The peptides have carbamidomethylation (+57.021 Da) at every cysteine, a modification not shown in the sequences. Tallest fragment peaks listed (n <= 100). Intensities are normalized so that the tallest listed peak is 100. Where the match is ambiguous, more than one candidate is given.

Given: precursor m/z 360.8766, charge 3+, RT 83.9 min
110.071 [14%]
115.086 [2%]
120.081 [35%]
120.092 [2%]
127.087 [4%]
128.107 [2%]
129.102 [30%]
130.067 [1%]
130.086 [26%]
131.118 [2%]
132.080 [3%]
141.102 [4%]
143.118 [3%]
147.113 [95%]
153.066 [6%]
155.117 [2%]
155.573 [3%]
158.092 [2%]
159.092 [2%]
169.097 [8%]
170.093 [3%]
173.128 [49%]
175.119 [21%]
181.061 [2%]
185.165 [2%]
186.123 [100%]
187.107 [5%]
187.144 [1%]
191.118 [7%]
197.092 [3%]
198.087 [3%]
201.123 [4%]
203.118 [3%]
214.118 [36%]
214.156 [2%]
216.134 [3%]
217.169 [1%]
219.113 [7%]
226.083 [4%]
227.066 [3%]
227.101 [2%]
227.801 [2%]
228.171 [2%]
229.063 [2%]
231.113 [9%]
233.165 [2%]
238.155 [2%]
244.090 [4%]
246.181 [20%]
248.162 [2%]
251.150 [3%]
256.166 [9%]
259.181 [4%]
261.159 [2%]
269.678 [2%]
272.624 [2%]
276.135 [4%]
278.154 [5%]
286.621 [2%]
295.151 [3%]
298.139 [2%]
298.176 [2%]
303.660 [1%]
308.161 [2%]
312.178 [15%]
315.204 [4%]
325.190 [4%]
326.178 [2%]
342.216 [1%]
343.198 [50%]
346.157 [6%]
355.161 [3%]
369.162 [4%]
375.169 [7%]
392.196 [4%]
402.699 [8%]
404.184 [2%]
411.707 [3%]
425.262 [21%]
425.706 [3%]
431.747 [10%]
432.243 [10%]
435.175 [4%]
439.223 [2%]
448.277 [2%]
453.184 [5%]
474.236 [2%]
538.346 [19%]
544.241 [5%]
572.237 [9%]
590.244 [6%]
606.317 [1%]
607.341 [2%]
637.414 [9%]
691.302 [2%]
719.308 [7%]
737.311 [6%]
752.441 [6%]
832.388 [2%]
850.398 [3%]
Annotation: 175.119 is y1, 312.178 is y2, 425.262 is y3, 538.346 is y4, 269.678 is y4(2+), 637.414 is y5, 752.441 is y6, 201.123 is b2, 158.092 is y1-17, 295.151 is y2-17, 431.747 is y7-18(2+), 432.243 is y7-17(2+), 173.128 is a2, 110.071 is Imm-H
Interpretation: SLQDVLLHR, 0.99
Elemental formula: C47H81N15O14
Monoisotopic mass: 1079.6087 Da
Precursor mass error: -0.7 ppm
Bond coverage: 7 of 8
Looks chimeric with: EWHHFLVVNMK/4 at m/z 360.69, with 147.113 is y1, 278.154 is y2, 392.196 is y3, 453.184 is b3, 590.244 is b4, 737.311 is b5, 850.398 is b6

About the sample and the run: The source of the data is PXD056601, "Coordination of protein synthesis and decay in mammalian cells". Material from Mus musculus was analysed. Digestion of the proteins employed trypsin. Acquisition: HCD on Orbitrap Exploris 480.